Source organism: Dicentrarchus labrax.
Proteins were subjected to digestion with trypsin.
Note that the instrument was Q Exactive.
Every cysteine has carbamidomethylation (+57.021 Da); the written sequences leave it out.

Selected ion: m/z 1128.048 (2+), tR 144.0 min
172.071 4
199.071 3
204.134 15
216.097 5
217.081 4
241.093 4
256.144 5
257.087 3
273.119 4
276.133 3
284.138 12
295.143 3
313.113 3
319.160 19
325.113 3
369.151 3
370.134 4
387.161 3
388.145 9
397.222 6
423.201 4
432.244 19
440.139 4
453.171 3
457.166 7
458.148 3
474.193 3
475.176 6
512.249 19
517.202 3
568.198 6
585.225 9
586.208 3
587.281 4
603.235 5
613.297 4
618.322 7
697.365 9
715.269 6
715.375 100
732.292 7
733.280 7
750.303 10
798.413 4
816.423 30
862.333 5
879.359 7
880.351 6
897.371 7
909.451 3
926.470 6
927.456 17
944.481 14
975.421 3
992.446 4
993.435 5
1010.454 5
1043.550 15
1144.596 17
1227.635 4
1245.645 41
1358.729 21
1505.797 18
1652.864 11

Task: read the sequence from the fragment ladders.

For the precursor at m/z 1128.048 in charge state 2+, the neutral mass is 2254.081 Da.

Beginning at water plus a proton (19.018), read the y ions from the C-terminus:
y2 204.134: +185.116 = a gap, perhaps G + K
y3 319.160: +115.026 = D
y4 432.244: +113.084 = L/I
y5 618.322: +186.078 = W
y6 715.375: +97.053 = P
y7 816.423: +101.048 = T
y8 944.481: +128.058 = Q
y9 1043.550: +99.069 = V
y10 1144.596: +101.046 = T
y11 1245.645: +101.049 = T
y12 1358.729: +113.084 = L/I
y13 1505.797: +147.068 = F
y14 1652.864: +147.067 = F
Remainder from the last y ion to MH+: 602.22 = a gap of unknown composition

Series: b; read from: N-terminus; start: a proton (1.007):
b2 217.081: +216.074 = a gap, perhaps D + T, or E + S
b4 388.145: +171.064 = a gap, perhaps G + N
b5 475.176: +87.031 = S
b6 603.235: +128.059 = Q
b7 750.303: +147.068 = F
b8 897.371: +147.068 = F
b9 1010.454: +113.083 = L/I

Result: {216.074}{171.064}SQFFLTTVQTPWLD{185.116}, incomplete where a mass is shown. Any L could be I.

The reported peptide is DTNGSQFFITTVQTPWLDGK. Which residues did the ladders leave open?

Gap 216.074 -> DT (216.075)
Gap 171.064 -> NG (171.064)
Gap 185.116 -> GK (185.116)
Calculated mass 2254.091 Da; observed 2254.081 Da.

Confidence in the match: 99%
Peaks accounted for: 172.071 internal NG; 199.071 b2-H2O; 204.134 y2; 216.097 internal TN; 217.081 b2; 256.144 internal PW-CO; 273.119 internal TNG; 276.133 internal QF; 284.138 internal PW; 295.143 internal FF; 313.113 b3-H2O; 319.160 y3; 370.134 b4-H2O; 387.161 internal NGSQ; 388.145 b4; 397.222 internal PWL; 423.201 internal QFF; 432.244 y4; 457.166 b5-H2O; 458.148 b5-NH3; 475.176 b5; 512.249 internal PWLD; 585.225 b6-H2O; 586.208 b6-NH3; 603.235 b6; 618.322 y5; 697.365 y6-H2O; 715.375 y6; 732.292 b7-H2O; 733.280 b7-NH3; 750.303 b7; 798.413 y7-H2O; 816.423 y7; 879.359 b8-H2O; 880.351 b8-NH3; 897.371 b8; 926.470 y8-H2O; 927.456 y8-NH3; 944.481 y8; 992.446 b9-H2O; 993.435 b9-NH3; 1010.454 b9; 1043.550 y9; 1144.596 y10; 1227.635 y11-H2O; 1245.645 y11; 1358.729 y12; 1505.797 y13; 1652.864 y14